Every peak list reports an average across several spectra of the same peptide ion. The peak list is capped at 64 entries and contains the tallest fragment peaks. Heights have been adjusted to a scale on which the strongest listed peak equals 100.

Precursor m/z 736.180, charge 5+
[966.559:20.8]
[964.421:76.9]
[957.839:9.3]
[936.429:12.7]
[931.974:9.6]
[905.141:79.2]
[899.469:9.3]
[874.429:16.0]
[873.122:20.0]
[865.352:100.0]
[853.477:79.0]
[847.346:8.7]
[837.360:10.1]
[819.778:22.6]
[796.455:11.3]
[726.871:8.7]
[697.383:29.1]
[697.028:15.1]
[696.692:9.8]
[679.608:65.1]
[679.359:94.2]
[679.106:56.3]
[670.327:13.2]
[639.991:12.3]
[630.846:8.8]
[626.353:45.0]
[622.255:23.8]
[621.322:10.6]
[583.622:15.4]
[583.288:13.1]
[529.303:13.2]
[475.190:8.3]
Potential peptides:
* KAC[Carbamidomethyl]DFWGVPC[Carbamidomethyl]TDVLRPTVEAIASHIGVAPSGIPR	0.90
Monoisotopic mass: 3675.8654 Da | From protein: Pyruvate, phosphate dikinase regulatory protein, chloroplastic (PDRP1, Q195N6) | Protein positions: 216-249 | Taxon: Zea mays | Stretches of unproven order: K1-D4, W6-G7, P9-H24, S30-R34
Marked peaks: y5 at 529.303; y6 at 626.353; y7 at 697.383; y8 at 796.455; y9 at 853.477; y10 at 966.559; y26+++ at 905.141; b4 at 475.190; b5 at 622.255; b7 at 865.352; b8 at 964.421; b7-H2O at 847.346; a7 at 837.360; a8 at 936.429

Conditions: In terms of species, the sample is from Zea mays. Acquired with CID fragmentation.